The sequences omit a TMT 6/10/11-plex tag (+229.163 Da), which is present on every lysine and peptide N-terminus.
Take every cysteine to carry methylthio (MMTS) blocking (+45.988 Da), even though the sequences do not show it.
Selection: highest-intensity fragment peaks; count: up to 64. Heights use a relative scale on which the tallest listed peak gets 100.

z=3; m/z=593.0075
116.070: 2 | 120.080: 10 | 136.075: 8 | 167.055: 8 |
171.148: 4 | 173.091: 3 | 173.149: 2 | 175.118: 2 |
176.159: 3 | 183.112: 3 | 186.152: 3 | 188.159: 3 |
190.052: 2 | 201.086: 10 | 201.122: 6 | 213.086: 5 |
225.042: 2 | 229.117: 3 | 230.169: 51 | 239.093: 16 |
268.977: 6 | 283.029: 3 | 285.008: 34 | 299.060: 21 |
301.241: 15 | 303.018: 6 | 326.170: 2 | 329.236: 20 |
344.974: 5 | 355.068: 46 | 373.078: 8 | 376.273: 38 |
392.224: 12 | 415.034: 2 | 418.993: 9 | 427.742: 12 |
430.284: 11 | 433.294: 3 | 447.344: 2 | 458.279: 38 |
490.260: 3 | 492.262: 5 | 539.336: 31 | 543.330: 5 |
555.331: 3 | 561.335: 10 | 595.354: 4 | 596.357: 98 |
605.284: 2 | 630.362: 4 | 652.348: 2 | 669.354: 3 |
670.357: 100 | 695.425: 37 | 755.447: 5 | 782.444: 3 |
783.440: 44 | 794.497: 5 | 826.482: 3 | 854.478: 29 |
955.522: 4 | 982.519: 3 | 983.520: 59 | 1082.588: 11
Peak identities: 670.357 b4, 596.357 y3, 983.520 b7, 230.169 cleaved tag, 783.440 b5, 376.273 y1, 458.279 b2, 695.425 y4, 539.336 y2, 854.478 b6, 329.236 b1, 301.241 a1, 1082.588 b8, 430.284 a2, 201.086 int(AE), 136.075 Y immonium, 201.122 int(DL-CO), 755.447 a5, 213.086 int(PD), 794.497 y5, 955.522 a7, 826.482 a6, 229.117 int(DL), 555.331 b3, 173.091 int(AE-CO), 652.348 b4-H2O, 326.170 int(PDL)
Call: VEPDLAEVVGYK (prob. 99%)
Mods: only the fixed ones
Formula: C76[13C]8H135N15[15N]2O24
Mass error: -3.8 ppm
Explained intensity: 70%
Cleavages seen: 11 of 11
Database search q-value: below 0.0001
Order not fixed by the main ion series: none

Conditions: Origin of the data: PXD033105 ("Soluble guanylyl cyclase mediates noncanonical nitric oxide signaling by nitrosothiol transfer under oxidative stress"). The study's record names Mus musculus and Rattus norvegicus. The protease used was trypsin. Which instrument? Q Exactive HF.